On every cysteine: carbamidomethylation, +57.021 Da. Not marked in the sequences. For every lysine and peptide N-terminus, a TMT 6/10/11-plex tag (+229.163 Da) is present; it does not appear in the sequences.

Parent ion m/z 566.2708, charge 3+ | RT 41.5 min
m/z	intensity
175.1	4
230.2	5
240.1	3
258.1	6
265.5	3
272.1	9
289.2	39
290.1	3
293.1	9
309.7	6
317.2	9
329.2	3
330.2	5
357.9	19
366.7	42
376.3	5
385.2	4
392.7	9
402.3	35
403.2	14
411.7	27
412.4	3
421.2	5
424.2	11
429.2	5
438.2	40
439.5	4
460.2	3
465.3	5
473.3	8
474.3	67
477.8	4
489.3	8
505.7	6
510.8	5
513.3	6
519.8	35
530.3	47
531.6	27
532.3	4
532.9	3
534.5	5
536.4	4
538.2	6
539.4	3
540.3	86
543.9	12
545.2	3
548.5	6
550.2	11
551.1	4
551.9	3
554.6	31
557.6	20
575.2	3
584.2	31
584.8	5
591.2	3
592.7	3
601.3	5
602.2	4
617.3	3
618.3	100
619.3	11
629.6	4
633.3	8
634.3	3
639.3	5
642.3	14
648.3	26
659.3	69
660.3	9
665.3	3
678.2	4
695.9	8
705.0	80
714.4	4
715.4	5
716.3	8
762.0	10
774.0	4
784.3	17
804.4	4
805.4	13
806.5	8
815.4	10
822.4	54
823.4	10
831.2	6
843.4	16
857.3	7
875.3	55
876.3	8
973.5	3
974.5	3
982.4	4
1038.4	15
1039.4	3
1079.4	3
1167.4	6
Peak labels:
* 175.1 = y1+
* 272.1 = y2-NH3+
* 289.2 = y2+
* 329.2 = b1+
* 330.2 = y5++
* 385.2 = y3-NH3+
* 402.3 = y3+
* 411.7 = y6++
* 438.2 = b5++
* 489.3 = b2+
* 513.3 = y4-NH3+
* 519.8 = b6++
* 530.3 = y4+
* 540.3 = y8++
* 584.2 = b7++
* 618.3 = b3+
* 619.3 = b3+ isotope
* 642.3 = y5-NH3+
* 648.3 = b8++
* 659.3 = y5+
* 660.3 = y5+ isotope
* 705.0 = b9++
* 715.4 = b4+
* 762.0 = b10++
* 805.4 = y6-NH3+
* 806.5 = y6-NH3+ isotope
* 822.4 = y6+
* 823.4 = y6+ isotope
* 857.3 = b5-H2O+
* 875.3 = b5+
* 876.3 = b5+ isotope
* 982.4 = y7+
* 1038.4 = b6+
* 1039.4 = b6+ isotope
* 1079.4 = y8+
* 1167.4 = b7+
Candidate: VCEPCYEQLNR
Assignment confidence: 0.99
Other possibilities: none close
Modifications: only the fixed ones
Formula: C68[13C]4H114N19[15N]O23S2
Mass error: -0.4 ppm
Cleavages seen: 10 of 10
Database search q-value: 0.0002
Measured neutral mass: 1695.791 Da
Stretches of unproven order: none

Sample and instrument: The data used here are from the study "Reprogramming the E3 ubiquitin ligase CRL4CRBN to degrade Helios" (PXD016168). Source organism: Homo sapiens. Conditions of this sample: run type: fraction series; strain: Jurkat; material: cells; health: T-cell acute lymphoblastic leukemia cell line; time: 4 hours; tmt channels: vehicle (DMSO) x3, ALV1 1 µM, ALV2 1 µM; fraction: 1. Digestion protease: trypsin. Setup: Orbitrap Fusion Lumos, CID. Fragments were measured at unit resolution, so match them within 0.5 m/z.